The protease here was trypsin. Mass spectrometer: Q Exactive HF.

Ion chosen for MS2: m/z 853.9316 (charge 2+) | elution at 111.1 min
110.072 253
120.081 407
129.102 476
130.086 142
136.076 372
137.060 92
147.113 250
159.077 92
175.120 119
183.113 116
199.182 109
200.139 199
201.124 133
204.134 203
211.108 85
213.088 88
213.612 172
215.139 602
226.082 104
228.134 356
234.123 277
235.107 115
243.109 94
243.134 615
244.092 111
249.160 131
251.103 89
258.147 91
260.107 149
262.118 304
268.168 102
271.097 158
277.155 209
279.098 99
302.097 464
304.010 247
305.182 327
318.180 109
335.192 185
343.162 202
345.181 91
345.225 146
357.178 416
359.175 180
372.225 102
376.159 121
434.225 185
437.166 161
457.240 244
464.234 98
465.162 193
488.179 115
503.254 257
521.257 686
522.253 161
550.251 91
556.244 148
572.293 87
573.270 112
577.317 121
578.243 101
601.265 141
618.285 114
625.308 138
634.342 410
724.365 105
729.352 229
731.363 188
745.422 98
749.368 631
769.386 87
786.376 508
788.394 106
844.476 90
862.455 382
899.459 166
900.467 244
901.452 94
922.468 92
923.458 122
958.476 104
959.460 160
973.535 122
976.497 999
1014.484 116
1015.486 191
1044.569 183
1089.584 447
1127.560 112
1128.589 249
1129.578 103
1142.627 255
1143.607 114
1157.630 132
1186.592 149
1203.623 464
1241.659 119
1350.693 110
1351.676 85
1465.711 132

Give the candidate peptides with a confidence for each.
IENFNINIDISETGK
ID confidence: 99%
Competing matches: none close

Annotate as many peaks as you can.
Imm-F at 120.081, y1-H2O at 129.102, y1-NH3 at 130.086, y1 at 147.113, int(TG) at 159.077, int(IS-H2O) at 183.113, int(NI-CO) at 200.139, int(IS) at 201.124, y2 at 204.134, a2 at 215.139, int(EN-H2O) at 226.082, int(NI) at 228.134, int(NF-CO) at 234.123, b2 at 243.134, int(EN) at 244.092, int(NF) at 262.118, y3 at 305.182, int(NID) at 343.162, b3 at 357.178, int(NFN) at 376.159, y4 at 434.225, y5 at 521.257, b5-NH3 at 601.265, b5 at 618.285, y6 at 634.342, y13-NH3^2+ at 724.365, y7 at 749.368, y14-H2O^2+ at 788.394, y8 at 862.455, y9-H2O at 958.476, y9-NH3 at 959.460, y9 at 976.497, y10 at 1089.584, y11 at 1203.623, y12 at 1350.693

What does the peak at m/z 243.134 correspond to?
What appears at m/z 243.134 is b2, namely the first 2 residues (IE), charge 1+.

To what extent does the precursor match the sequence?
Expected m/z 853.9334; deviation -2.1 ppm.